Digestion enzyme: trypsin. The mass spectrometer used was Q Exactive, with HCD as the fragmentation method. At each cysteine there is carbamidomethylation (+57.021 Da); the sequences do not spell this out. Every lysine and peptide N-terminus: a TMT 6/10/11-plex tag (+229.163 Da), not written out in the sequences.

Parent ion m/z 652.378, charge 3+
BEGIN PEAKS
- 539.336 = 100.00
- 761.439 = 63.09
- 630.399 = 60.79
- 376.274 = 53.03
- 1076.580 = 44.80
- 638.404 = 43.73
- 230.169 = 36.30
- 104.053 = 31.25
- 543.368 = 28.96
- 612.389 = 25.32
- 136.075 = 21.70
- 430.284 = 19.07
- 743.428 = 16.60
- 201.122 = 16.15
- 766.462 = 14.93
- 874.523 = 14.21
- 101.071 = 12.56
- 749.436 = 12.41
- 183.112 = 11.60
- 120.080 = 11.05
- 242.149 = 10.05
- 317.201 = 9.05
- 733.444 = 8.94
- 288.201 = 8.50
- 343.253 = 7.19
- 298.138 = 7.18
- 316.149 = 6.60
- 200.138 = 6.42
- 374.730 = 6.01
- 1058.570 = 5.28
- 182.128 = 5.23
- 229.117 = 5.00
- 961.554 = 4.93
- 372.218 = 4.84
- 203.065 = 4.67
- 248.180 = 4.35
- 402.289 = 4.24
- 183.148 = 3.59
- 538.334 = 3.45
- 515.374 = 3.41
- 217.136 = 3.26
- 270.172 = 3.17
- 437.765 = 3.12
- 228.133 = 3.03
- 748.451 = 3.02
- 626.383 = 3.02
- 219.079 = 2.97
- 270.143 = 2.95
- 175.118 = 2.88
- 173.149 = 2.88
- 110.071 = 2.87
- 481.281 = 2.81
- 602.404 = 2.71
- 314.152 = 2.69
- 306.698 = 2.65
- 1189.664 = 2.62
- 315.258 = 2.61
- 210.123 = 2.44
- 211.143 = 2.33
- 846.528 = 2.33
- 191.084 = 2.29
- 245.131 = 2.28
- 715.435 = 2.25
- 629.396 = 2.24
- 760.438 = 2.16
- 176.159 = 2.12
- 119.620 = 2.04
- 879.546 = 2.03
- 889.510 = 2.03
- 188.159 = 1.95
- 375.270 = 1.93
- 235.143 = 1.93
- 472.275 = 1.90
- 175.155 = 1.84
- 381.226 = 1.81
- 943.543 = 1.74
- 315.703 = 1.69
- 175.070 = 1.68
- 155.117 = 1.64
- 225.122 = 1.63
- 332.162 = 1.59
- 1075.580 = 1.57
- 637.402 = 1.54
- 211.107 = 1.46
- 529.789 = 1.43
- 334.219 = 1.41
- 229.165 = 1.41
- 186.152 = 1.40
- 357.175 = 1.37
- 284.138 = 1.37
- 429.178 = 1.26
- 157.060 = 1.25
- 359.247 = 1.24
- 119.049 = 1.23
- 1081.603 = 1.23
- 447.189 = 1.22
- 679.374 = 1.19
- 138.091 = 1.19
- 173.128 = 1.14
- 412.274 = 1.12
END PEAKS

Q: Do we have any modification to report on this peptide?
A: No, none to report.

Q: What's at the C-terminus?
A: Lysine (K).

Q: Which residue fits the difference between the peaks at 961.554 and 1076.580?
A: Spacing 115.026 -> aspartate (D), residue mass 115.027.

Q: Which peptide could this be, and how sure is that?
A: SLLSMLSDLQVYK
Est. probability: 99%

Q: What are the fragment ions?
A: 376.27 -> y1 +K | 539.34 -> y2 +Y | 270.17 -> y2²⁺ | 638.40 -> y3 +V | 766.46 -> y4 +Q | 879.55 -> y5 +L | 1081.60 -> y7 +SD | 317.20 -> b1 +S | 430.28 -> b2 +L | 543.37 -> b3 +L | 630.40 -> b4 +S | 761.44 -> b5 +M | 874.52 -> b6 +L | 961.55 -> b7 +S | 1076.58 -> b8 +D | 1189.66 -> b9 +L | 359.25 -> y1-NH3 | 748.45 -> y4-H2O | 749.44 -> y4-NH3 | 412.27 -> b2-H2O | 612.39 -> b4-H2O | 743.43 -> b5-H2O | 943.54 -> b7-H2O | 1058.57 -> b8-H2O | 402.29 -> a2 | 515.37 -> a3 | 602.40 -> a4 | 733.44 -> a5 | 846.53 -> a6 | 173.13 -> int LS-CO | 175.07 -> int SD-CO | 183.11 -> int LS-H2O | 191.08 -> int SM-CO | 200.14 -> int QV-CO | 201.12 -> int LS | 203.07 -> int SD | 217.14 -> int ML-CO | 219.08 -> int SM | 228.13 -> int QV | 229.12 -> int DL | 242.15 -> int LQ | 245.13 -> int ML | 298.14 -> int LSD-H2O | 314.15 -> int LSM-H2O | 316.15 -> int LSD | 332.16 -> int LSM | 357.18 -> int DLQ | 447.19 -> int MLSD | 101.07 -> imm Q | 104.05 -> imm M | 136.08 -> imm Y | 230.17 -> intact tag

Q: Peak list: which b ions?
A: b1, b2, b3, b4, b5, b6, b7, b8 and b9.

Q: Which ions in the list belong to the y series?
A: y1, y2, y3, y4, y5 and y7.

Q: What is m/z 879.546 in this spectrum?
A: The signal at m/z 879.546 is annotated y5: the last 5 residues (LQVYK), charge 1+.

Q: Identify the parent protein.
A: Cullin-4A (Cul4a, Q3TCH7), residues 216 to 228.